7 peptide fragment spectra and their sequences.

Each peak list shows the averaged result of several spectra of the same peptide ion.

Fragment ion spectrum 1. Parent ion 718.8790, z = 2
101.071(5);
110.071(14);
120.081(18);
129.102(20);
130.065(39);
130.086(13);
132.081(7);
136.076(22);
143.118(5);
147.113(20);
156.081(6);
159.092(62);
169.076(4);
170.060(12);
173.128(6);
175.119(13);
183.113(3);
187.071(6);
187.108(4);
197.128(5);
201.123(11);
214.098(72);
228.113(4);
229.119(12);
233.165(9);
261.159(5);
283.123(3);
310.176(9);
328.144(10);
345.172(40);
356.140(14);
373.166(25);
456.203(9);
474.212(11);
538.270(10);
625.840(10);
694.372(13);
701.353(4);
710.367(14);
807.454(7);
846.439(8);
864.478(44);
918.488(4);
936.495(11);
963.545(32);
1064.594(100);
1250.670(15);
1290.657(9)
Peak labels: y1-H2O+ (129.102) | y1-NH3+ (130.086) | immonium Y (136.076) | y1+ (147.113) | immonium W (159.092) | TV-CO internal (173.128) | TV-H2O internal (183.113) | TV internal (201.123) | y2+ (310.176) | a2+ (345.172) | b2+ (373.166) | b3-H2O+ (456.203) | b3+ (474.212) | y4+ (538.270) | y10++ (625.840) | y5+ (694.372) | prec-NH3++ (710.367) | y6+ (807.454) | y7+ (864.478) | y8+ (963.545) | y9+ (1064.594) | y10+ (1250.670) | b10+ (1290.657)
Interpretation: WWTVGIRPMYK (99%)

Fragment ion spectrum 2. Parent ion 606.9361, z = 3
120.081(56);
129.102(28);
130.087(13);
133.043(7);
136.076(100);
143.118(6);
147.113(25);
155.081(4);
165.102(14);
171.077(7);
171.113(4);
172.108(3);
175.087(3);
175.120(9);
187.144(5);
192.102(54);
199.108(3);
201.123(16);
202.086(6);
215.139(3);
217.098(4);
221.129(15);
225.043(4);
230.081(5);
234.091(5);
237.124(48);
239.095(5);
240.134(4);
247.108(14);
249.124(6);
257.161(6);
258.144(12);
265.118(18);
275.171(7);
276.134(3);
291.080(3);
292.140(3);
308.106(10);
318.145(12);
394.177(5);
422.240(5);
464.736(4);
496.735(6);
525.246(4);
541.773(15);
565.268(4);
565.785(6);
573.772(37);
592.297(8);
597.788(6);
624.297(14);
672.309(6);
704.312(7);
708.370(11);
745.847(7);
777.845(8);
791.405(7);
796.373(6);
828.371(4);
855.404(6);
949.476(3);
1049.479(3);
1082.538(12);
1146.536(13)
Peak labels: immonium F (120.081) | y1-H2O+ (129.102) | y1-NH3+ (130.087) | immonium C(cam) (133.043) | immonium Y (136.076) | y1+ (147.113) | PG internal (155.081) | TP-CO internal (171.113) | TP internal (199.108) | TF-CO internal (221.129) | a2+ (237.124) | b2-H2O+ (247.108) | TF internal (249.124) | y2-H2O+ (257.161) | y2-NH3+ (258.144) | b2+ (265.118) | y2+ (275.171) | FQ internal (276.134) | PGH internal (292.140) | FC(cam) internal (308.106) | b3-H2O+ (394.177) | y3+ (422.240) | y9-CH4SO++ (464.736) | y9++ (496.735) | y10++ (525.246) | y11-CH4SO++ (541.773) | y11++ (573.772) | y12-CH4SO++ (592.297) | y12++ (624.297) | y13-CH4SO++ (672.309) | y13++ (704.312) | y7+ (708.370) | y14-CH4SO++ (745.847) | y14++ (777.845) | y8-CH4SO+ (791.405) | y15-CH4SO++ (796.373) | y15++ (828.371) | y8+ (855.404) | y10+ (1049.479) | y11-CH4SO+ (1082.538) | y11+ (1146.536)
Interpretation: YTFC(cam)TPGHM(ox)GGTAFQK (99%)

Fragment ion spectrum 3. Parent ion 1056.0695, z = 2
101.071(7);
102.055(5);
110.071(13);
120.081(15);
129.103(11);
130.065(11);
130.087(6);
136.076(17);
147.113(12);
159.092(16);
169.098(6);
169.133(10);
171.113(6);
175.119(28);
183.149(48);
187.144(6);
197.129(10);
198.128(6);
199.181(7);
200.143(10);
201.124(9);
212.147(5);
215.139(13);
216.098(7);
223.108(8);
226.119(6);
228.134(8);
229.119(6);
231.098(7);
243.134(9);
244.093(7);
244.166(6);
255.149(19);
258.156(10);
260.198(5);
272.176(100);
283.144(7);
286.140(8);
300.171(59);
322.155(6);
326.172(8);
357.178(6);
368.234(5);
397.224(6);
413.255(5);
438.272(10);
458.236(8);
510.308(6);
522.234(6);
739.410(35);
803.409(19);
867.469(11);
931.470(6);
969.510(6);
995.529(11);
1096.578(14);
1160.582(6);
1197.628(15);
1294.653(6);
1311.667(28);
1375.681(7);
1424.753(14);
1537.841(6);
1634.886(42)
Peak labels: immonium Q (101.071) | immonium E (102.055) | immonium W (159.092) | y1+ (175.119) | y2-CH4SO+ (258.156) | a2+ (272.176) | b2+ (300.171) | y2+ (322.155) | b3+ (413.255) | PLLN internal (438.272) | y4-CH4SO+ (458.236) | b4+ (510.308) | y4+ (522.234) | y7-CH4SO+ (739.410) | y7+ (803.409) | y8-CH4SO+ (867.469) | y8+ (931.470) | y9-CH4SO+ (995.529) | y10-CH4SO+ (1096.578) | y10+ (1160.582) | y11-CH4SO+ (1197.628) | y12-CH4SO+ (1311.667) | y13-CH4SO+ (1424.753) | y14-CH4SO+ (1537.841) | y15-CH4SO+ (1634.886)
Interpretation: WLIPLLNTTQQPALAEM(ox)R (99%)

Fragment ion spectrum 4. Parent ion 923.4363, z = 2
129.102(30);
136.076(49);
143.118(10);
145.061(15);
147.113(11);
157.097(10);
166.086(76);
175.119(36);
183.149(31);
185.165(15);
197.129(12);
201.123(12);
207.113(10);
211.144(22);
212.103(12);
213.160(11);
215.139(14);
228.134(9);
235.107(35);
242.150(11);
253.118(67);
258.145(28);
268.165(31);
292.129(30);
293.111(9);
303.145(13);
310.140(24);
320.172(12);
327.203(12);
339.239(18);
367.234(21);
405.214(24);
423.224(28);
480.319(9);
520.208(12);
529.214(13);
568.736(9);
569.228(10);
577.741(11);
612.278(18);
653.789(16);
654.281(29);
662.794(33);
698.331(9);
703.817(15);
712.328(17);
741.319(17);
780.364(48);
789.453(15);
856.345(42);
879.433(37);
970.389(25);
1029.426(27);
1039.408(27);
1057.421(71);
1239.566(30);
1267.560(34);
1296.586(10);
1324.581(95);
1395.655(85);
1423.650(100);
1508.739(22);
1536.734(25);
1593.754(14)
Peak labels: GV-CO internal (129.102) | immonium Y (136.076) | GS internal (145.061) | GV internal (157.097) | y1+ (166.086) | PL-CO internal (183.149) | VI-CO internal (185.165) | PL internal (211.144) | VI internal (213.160) | y2-H2O+ (235.107) | y2+ (253.118) | IGS internal (258.145) | PLG internal (268.165) | y3-H2O+ (292.129) | YE internal (293.111) | b2-NH3+ (303.145) | y3+ (310.140) | b2+ (320.172) | GVIG internal (327.203) | PLGV internal (367.234) | y4-H2O+ (405.214) | y4+ (423.224) | PLGVI internal (480.319) | b8-H2O++ (520.208) | b8++ (529.214) | b9-H2O++ (568.736) | b9-NH3++ (569.228) | b9++ (577.741) | b4+ (612.278) | b11-H2O++ (653.789) | b11-NH3++ (654.281) | b11++ (662.794) | b12-NH3++ (703.817) | b12++ (712.328) | b5+ (741.319) | y8+ (789.453) | b6+ (856.345) | b7+ (970.389) | a8+ (1029.426) | b8-H2O+ (1039.408) | b8+ (1057.421) | a10+ (1239.566) | b10+ (1267.560) | a11+ (1296.586) | b11+ (1324.581) | a12+ (1395.655) | b12+ (1423.650) | a13+ (1508.739) | b13+ (1536.734) | b14+ (1593.754)
Interpretation: YRYEEDNSPLGVIGSF (99%)

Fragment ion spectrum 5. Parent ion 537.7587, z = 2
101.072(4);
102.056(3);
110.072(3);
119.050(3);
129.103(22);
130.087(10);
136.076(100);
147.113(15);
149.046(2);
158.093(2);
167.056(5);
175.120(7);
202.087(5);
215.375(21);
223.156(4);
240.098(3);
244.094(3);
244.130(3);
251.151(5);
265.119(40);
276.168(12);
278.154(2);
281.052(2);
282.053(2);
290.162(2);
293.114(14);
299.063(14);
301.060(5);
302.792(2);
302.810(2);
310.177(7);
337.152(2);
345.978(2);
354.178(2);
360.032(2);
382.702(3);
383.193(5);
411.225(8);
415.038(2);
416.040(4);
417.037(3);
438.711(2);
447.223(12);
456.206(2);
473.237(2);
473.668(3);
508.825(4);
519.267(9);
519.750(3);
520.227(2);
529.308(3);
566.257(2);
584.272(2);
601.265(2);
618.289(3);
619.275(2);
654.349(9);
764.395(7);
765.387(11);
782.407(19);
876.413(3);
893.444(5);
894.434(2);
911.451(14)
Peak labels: immonium Q (101.072) | immonium E (102.056) | y1-H2O+ (129.103) | y1-NH3+ (130.087) | immonium Y (136.076) | y1+ (147.113) | QD internal (244.094) | DK internal (244.130) | a2+ (265.119) | b2+ (293.114) | y2+ (310.177) | y6-H2O++ (382.702) | y6-NH3++ (383.193) | y3+ (411.225) | y7-H2O++ (447.223) | QDKT internal (473.237) | y5+ (654.349) | y6-H2O+ (764.395) | y6-NH3+ (765.387) | y6+ (782.407) | y7-H2O+ (893.444) | y7-H2O+ iso1 (894.434) | y7+ (911.451)
Interpretation: YEQDKTYK (99%)

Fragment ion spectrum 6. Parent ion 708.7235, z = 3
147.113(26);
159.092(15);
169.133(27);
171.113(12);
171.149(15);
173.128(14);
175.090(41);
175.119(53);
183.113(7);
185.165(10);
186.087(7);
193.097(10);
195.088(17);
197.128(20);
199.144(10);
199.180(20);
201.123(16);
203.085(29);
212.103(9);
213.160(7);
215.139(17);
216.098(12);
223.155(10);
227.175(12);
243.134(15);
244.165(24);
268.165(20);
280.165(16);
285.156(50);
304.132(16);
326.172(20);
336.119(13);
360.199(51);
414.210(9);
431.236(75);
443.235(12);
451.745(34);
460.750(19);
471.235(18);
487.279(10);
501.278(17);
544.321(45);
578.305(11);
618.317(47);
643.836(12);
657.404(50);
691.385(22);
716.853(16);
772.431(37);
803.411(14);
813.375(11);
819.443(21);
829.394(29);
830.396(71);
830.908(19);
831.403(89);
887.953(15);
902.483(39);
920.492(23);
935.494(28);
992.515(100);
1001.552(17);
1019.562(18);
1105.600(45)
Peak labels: LG internal (171.113) | a2+ (171.149) | TV-CO internal (173.128) | y1+ (175.119) | TV-H2O internal (183.113) | VL-CO internal (185.165) | GQ internal (186.087) | b2+ (199.144) | LL-CO internal (199.180) | TV internal (201.123) | VL internal (213.160) | LL internal (227.175) | GYD internal (336.119) | y3+ (360.199) | y4-NH3+ (414.210) | y4+ (431.236) | b8-H2O++ (451.745) | b8++ (460.750) | b9-H2O++ (501.278) | y5+ (544.321) | b5+ (578.305) | y6+ (657.404) | b6+ (691.385) | y7+ (772.431) | b7+ (819.443) | b8-H2O+ (902.483) | b8+ (920.492) | y8+ (935.494) | y9+ (992.515) | b9-H2O+ (1001.552) | b9+ (1019.562) | y10+ (1105.600)
Interpretation: VVQHNLQTVLGYDLLAGQR (99%)

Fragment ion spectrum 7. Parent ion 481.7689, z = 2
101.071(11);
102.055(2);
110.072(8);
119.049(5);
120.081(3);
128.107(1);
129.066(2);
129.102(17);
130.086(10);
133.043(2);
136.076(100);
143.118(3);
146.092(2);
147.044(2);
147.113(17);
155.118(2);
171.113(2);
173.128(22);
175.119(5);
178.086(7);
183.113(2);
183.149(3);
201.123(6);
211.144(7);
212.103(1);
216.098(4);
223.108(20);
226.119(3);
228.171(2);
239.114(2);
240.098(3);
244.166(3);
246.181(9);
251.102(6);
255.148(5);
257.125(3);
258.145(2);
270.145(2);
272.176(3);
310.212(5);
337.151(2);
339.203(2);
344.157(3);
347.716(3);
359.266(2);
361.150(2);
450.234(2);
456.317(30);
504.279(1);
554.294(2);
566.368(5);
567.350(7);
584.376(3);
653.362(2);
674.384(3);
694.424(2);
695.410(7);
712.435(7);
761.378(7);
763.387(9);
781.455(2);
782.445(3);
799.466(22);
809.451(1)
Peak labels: immonium Q (101.071) | y1-H2O+ (129.102) | y1-NH3+ (130.086) | immonium Y (136.076) | y1+ (147.113) | PL-CO internal (183.149) | PL internal (211.144) | SQ internal (216.098) | a2+ (223.108) | QP internal (226.119) | y2-H2O+ (228.171) | y2+ (246.181) | b2+ (251.102) | QQ internal (257.125) | PLV internal (310.212) | QPL internal (339.203) | SQQ internal (344.157) | y3+ (359.266) | b3-H2O+ (361.150) | y4+ (456.317) | y5-NH3+ (567.350) | y5+ (584.376) | y6-NH3+ (695.410) | y6+ (712.435) | y7-H2O+ (781.455) | y7-NH3+ (782.445) | y7+ (799.466)
Interpretation: YSQQPLVK (99%)

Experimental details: The sample comes from Escherichia coli. The peptide ions were fragmented by HCD.